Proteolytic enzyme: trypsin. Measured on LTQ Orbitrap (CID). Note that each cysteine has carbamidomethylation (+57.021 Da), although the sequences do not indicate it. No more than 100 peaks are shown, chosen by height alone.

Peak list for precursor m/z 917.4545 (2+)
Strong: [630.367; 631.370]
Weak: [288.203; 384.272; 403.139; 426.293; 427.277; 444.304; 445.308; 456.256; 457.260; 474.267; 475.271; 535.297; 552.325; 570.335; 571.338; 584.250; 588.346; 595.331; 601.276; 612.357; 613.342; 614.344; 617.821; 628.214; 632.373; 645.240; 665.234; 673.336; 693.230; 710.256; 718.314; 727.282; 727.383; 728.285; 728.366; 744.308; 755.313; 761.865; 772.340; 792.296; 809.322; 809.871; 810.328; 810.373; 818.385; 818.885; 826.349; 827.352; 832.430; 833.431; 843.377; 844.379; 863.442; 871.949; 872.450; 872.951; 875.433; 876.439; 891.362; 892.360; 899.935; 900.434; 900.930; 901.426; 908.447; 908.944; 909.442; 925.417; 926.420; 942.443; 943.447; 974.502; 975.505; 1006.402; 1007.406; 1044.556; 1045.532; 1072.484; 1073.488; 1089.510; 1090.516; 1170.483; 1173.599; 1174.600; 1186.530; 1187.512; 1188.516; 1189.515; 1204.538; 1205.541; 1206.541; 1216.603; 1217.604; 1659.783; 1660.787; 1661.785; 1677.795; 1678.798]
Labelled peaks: 444.304 [y3+] | 630.367 [y5+] | 818.385 [y14++] | 601.276 [b5+] | 772.340 [b7+] | 843.377 [b8+] | 942.443 [b9+] | 1089.510 [b10+] | 1204.538 [b11+] | 1659.783 [b15+] | 426.293 [y3-H2O+] | 427.277 [y3-NH3+] | 612.357 [y5-H2O+] | 613.342 [y5-NH3+] | 727.383 [y6-H2O+] | 728.366 [y6-NH3+] | 875.433 [y7-NH3+] | 974.502 [y8-NH3+] | 1044.556 [y9-H2O+] | 1045.532 [y9-NH3+] | 1216.603 [y11-NH3+] | 809.871 [y14-NH3++] | 584.250 [b5-NH3+] | 755.313 [b7-NH3+] | 826.349 [b8-NH3+] | 925.417 [b9-NH3+] | 1072.484 [b10-NH3+] | 1186.530 [b11-H2O+] | 1187.512 [b11-NH3+] | 908.447 [prec-H2O++] | 908.944 [prec-NH3++] | 403.139 [internal NCQ] | 456.256 [internal GELR] | 445.308 [y3+ M+1] | 457.260 [internal GELR M+1] | 614.344 [y5-NH3+ M+1] | 631.370 [y5+ M+1] | 632.373 [y5+ M+2] | 810.373 [y14-NH3++ M+1] | 818.885 [y14++ M+1] | 827.352 [b8-NH3+ M+1] | 844.379 [b8+ M+1] | 876.439 [y7-NH3+ M+1] | 909.442 [prec-NH3++ M+1] | 926.420 [b9-NH3+ M+1] | 943.447 [b9+ M+1] | 975.505 [y8-NH3+ M+1] | 1073.488 [b10-NH3+ M+1] | 1090.516 [b10+ M+1] | 1188.516 [b11-NH3+ M+1] | 1189.515 [b11-NH3+ M+2] | 1205.541 [b11+ M+1] | 1206.541 [b11+ M+2] | 1217.604 [y11-NH3+ M+1] | 1660.787 [b15+ M+1] | 1661.785 [b15+ M+2]
Hits: {"VVNCQGNAVFDGELRR": "secure"}
PTMs: only the fixed ones
Molecular formula: C76H124N26O25S
Calculated mass: 1832.8952 Da
Precursor error: -0.4 ppm
Backbone bonds with an ion: 9 of 15
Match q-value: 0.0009